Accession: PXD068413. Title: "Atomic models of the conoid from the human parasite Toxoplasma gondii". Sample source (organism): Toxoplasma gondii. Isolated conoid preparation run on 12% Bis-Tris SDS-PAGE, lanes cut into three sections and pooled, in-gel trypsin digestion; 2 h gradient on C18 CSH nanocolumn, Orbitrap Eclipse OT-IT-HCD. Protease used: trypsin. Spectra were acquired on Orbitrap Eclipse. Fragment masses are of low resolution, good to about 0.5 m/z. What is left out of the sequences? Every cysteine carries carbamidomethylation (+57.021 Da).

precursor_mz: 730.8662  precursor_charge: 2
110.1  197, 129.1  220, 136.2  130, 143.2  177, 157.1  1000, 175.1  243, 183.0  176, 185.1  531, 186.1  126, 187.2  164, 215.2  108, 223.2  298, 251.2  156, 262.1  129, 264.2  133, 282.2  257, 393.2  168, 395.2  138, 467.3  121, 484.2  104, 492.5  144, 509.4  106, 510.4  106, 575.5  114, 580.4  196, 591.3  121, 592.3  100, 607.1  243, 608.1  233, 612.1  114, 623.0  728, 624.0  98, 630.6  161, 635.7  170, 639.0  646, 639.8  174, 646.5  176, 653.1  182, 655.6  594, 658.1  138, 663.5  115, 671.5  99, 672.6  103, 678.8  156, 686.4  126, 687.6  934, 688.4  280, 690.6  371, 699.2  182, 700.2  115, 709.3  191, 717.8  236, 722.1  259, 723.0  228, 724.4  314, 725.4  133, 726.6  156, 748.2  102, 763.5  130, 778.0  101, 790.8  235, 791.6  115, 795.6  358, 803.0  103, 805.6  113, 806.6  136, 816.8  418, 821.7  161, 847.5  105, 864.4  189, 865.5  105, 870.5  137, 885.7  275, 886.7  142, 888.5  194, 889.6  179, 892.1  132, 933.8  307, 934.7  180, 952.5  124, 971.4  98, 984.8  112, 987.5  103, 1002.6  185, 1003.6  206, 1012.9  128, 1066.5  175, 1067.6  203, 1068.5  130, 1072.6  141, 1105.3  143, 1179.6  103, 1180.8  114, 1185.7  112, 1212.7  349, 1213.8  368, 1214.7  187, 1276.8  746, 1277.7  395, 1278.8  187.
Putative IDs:
  SPPINM[Oxidation]DVVVMSR: 99%
Matched intensity: 32%
Backbone bonds with an ion: 11 of 12
Taxon: Toxoplasma gondii
Observed mass: 1459.718 Da
Order not fixed by the main ion series: none
Annotated peaks:
mz,ion
157.1,a2
175.1,y1
185.1,b2
262.1,y2
264.2,b3-H2O
282.2,b3
393.2,y3
395.2,b4
509.4,b5
591.3,y5
639.0,y11++
687.6,y12++
690.6,y6
722.1,precursor-H2O++
805.6,y7
870.5,b8
952.5,y8
1066.5,y9
1179.6,y10
1276.8,y11
1277.7,y11 isotope